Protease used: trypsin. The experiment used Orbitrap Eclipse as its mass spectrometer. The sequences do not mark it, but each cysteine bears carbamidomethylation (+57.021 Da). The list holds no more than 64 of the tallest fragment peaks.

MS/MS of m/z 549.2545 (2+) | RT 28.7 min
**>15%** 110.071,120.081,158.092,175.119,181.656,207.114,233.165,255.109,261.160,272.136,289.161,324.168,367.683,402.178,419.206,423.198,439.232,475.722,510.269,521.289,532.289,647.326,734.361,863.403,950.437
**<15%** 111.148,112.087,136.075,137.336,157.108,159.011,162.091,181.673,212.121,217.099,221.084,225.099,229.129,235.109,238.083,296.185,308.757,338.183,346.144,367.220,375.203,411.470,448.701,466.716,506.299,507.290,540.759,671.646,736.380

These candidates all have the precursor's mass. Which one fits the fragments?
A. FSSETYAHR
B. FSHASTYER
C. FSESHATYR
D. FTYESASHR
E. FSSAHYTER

Choose C, FSESHATYR.

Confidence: very high, 99%
Interpreted peaks: 110.071 imm H, 112.087 imm R-17, 120.081 imm F, 136.075 imm Y, 157.108 y1-18, 158.092 y1-17, 175.119 y1, 207.114 a2, 217.099 b2-18, 225.099 internal SH, 235.109 b2, 324.168 y5^2+, 338.183 y2, 346.144 b3-18, 367.683 y6^2+, 423.198 y7-18^2+, 439.232 y3, 466.716 y8-18^2+, 475.722 y8^2+, 510.269 y4, 647.326 y5, 734.361 y6, 863.403 y7, 950.437 y8